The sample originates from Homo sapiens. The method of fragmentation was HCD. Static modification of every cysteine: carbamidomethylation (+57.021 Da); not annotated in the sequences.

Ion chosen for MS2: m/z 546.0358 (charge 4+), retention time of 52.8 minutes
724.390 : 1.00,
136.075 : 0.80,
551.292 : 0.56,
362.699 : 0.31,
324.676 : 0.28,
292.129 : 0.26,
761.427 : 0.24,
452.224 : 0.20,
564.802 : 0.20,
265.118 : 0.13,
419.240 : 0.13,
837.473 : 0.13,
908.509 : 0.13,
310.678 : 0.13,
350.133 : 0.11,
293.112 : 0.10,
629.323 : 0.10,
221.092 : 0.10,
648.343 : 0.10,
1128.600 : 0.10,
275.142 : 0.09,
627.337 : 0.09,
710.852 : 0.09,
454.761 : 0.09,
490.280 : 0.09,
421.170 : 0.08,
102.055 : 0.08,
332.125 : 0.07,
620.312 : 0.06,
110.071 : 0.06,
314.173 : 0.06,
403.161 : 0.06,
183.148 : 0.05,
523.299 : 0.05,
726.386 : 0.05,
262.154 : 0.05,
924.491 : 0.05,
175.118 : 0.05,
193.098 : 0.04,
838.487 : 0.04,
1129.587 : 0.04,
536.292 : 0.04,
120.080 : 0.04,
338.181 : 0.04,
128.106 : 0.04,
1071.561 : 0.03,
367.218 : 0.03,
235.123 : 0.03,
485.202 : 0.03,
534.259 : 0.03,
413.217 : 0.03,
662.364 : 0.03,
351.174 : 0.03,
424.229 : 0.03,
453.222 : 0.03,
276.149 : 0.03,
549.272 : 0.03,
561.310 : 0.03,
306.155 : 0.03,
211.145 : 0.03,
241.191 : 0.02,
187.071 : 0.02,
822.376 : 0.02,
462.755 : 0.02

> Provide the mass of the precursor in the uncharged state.
2180.114 Da, from (m/z − 1.00728) × 4.

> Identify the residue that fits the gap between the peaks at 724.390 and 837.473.
Observed difference: 113.083. Matching residue: leucine or isoleucine (L/I). Residue mass: 113.084.

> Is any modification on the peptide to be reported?
No modifications to list.

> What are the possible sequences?
VTHNVPIYEGYALPHAIMR 0.99

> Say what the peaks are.
724.390 y(6), 136.075 Y immonium, 551.292 b(5), 362.699 y(6)^2, 324.676 b(6)^2, 292.129 GYA internal, 761.427 b(7), 452.224 b(4), 564.802 y(10)^2, 265.118 YE-CO internal, 419.240 y(3), 837.473 y(7), 908.509 y(8), 350.133 YEG internal, 293.112 YE internal, 629.323 y(11)^2, 221.092 GY internal, 648.343 b(6), 1128.600 y(10), 627.337 y(5), 710.852 y(12)^2, 454.761 y(8)^2, 490.280 y(4), 421.170 EGYA internal, 102.055 E immonium, 332.125 YEG-H2O internal, 620.312 y(11)-H2O^2, 110.071 H immonium, 314.173 y(5)^2, 183.148 PI-CO internal, 523.299 a(5), 924.491 b(8), 175.118 y(1), 193.098 GY-CO internal, 536.292 y(9)^2, 338.181 b(3), 351.174 HNV internal, 424.229 a(4), 276.149 b(5)^2, 306.155 y(2), 211.145 PI internal, 187.071 EG internal

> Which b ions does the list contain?
b3, b4, b5, b6, b7 and b8.

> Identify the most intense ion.
The peak at m/z 724.390 is y(6): the last 6 residues (PHAIMR), charge 1+.

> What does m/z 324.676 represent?
The peak at m/z 324.676 is assigned to b(6)^2, which represents the first 6 residues (VTHNVP), charge 2+.

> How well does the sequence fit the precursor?
m/z (calc) = 546.0373; error = -2.7 ppm.